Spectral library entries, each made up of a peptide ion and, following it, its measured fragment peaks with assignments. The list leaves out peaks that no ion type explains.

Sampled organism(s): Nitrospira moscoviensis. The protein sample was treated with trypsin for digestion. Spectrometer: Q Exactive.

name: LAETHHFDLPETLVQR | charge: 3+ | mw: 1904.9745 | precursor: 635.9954
#m/z|intensidade|atribuição
157.133|0.518|a2+
175.118|0.406|y1+
185.128|0.344|b2+
199.107|0.288|internal PE-CO
227.102|0.260|internal PE
275.124|0.092|internal HH
286.149|0.134|y2-NH3+
303.176|0.172|y2+
310.139|0.078|internal PET-H2O
328.146|0.123|internal PET
400.159|0.162|internal HFD
402.244|0.323|y3+
412.734|0.107|y7-H2O++
421.737|0.257|y7++
439.194|0.080|internal AETH
441.233|0.097|internal LPET
476.217|0.517|b8++
513.246|0.074|internal HFDL
515.327|0.285|y4+
524.279|0.066|a5+
537.222|0.097|internal HHFD
552.277|0.093|b5+
616.375|0.773|y5+
661.337|0.092|a6+
677.859|0.084|y11++
689.337|0.159|b6+
727.405|0.144|y6-H2O+
745.417|0.540|y6+
824.462|0.074|y7-H2O+
836.405|0.081|b7+
842.468|1.000|y7+
852.416|0.076|y14-H2O++
896.946|0.070|y15++
897.445|0.116|y15++ 13C
951.426|0.489|b8+
955.550|0.251|y8+
1036.517|0.071|a9+
1064.506|0.149|b9+
1070.579|0.114|y9+
1217.642|0.175|y10+
1354.705|0.079|y11+
$$$$
Certainty: almost certain, 99%

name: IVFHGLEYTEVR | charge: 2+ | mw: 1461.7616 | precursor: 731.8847
#m/z|intensidade|atribuição
110.071|0.854|H immonium
120.080|0.448|F immonium
136.075|0.035|Y immonium
158.091|0.037|y1-NH3+
175.118|0.183|y1+
185.164|0.377|a2+
195.087|0.146|internal HG
213.158|0.279|b2+
257.138|0.208|internal FH-CO
257.160|0.031|y2-NH3+
274.186|0.391|y2+
285.133|0.363|internal FH
308.169|0.032|internal HGL
342.154|0.092|internal FHG
384.201|0.044|internal VFH
437.213|0.039|internal HGLE
455.238|0.029|y7++
469.291|0.085|a4+
497.283|0.033|b4+
504.274|0.063|y4+
543.267|0.029|y9-H2O++
552.275|0.556|y9++
554.307|0.062|b5+
625.808|0.108|y10++
667.334|0.151|y5+
796.376|0.181|y6+
909.461|0.175|y7+
966.483|1.000|y8+
1103.543|0.237|y9+
1250.607|0.164|y10+
$$$$
Certainty: almost certain, 99%

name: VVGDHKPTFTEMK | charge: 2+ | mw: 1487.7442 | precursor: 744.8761
#m/z|intensidade|atribuição
110.071|0.714|H immonium
129.102|0.721|y1-H2O+
130.086|0.416|y1-NH3+
147.112|0.583|y1+
171.149|0.833|a2+
199.144|0.460|b2+
266.160|0.402|internal HK
278.152|0.599|y2+
438.207|0.324|internal GDHK
480.255|0.396|a5+
508.247|0.393|b5+
636.339|0.414|b6+
655.318|0.382|y5+
853.396|1.000|y7+
$$$$
Certainty: almost certain, 99%